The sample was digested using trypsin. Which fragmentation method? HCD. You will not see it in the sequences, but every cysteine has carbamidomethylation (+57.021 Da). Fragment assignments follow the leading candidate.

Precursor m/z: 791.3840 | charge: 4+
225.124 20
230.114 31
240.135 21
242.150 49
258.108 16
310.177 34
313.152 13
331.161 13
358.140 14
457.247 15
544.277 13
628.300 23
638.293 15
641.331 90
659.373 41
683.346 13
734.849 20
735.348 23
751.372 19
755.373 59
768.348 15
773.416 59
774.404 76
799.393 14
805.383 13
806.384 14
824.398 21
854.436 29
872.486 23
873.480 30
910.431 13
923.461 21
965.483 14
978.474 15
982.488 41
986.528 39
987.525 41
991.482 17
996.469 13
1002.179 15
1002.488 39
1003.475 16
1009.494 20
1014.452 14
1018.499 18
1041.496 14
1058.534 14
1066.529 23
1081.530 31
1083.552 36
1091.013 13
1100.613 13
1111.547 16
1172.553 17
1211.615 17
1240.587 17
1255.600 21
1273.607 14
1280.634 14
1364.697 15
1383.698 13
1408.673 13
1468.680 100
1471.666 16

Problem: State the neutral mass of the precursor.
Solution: Evaluating 4 × (m/z − 1.00728) gives 3161.507 Da.

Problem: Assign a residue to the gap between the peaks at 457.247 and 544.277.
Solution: The residue mass of serine (S) is 87.032, which matches the gap of 87.030.

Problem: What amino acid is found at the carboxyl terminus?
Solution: It is lysine (K).

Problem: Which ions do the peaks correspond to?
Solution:
* 310.177 = y2
* 457.247 = y3
* 544.277 = y4
* 641.331 = y5
* 755.373 = y6
* 854.436 = y7
* 1111.547 = y9
* 1240.587 = y10
* 1468.680 = y12
* 734.849 = y12++
* 1041.496 = y17++
* 799.393 = y20+++
* 978.474 = y25+++
* 230.114 = b3
* 331.161 = b4
* 1081.530 = b11
* 1091.013 = b20++
* 965.483 = y8-NH3
* 313.152 = b4-H2O
* 735.348 = y12++ isotope

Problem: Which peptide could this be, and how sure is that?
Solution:
#1 SAATLDAHSQVLDEQKPMEEQVNPSFYK, probability 99%

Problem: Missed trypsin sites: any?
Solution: No site was missed.

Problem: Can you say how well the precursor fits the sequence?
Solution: By calculation the m/z is 791.3817, which means an error of +3.0 ppm.

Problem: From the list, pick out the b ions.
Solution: b3, b4, b11 and b20.